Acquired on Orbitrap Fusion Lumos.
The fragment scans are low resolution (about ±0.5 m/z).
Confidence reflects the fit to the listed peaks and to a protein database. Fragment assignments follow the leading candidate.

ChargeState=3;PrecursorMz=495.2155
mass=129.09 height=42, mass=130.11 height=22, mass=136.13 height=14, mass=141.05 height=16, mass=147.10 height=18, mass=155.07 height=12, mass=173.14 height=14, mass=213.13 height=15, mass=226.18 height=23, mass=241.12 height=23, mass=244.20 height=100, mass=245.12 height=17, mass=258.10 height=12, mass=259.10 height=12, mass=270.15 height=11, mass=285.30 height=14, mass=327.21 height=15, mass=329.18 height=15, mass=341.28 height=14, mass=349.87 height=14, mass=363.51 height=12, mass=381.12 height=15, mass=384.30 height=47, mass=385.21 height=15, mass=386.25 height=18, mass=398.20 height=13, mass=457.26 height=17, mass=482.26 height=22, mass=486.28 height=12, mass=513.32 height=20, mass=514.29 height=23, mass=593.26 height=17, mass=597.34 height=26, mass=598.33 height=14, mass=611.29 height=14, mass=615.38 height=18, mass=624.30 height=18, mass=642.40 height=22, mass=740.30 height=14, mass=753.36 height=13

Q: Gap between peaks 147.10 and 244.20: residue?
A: For a gap of 97.10, the match is proline (P), with residue mass 97.05.

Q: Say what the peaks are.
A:
* 244.20 = y2
* 384.30 = y4-H3PO4
* 129.09 = y1-H2O
* 597.34 = b7-H2O
* 514.29 = b6 or y9^2
* 226.18 = y2-H2O
* 642.40 = y6-H3PO4
* 482.26 = y4
* 513.32 = y5-H3PO4
* 386.25 = b4
* 615.38 = b7
* 147.10 = y1
* 593.26 = y5-H2O
* 457.26 = b5
* 213.13 = y3^2
* 329.18 = b3
* 385.21 = y4-H3PO4 13C
* 327.21 = y3-H3PO4
* 611.29 = y5
* 740.30 = y6
* 598.33 = b7-H2O 13C

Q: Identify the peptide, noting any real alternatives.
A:
1. KAEGAGTEEEGT(ph)PK	99%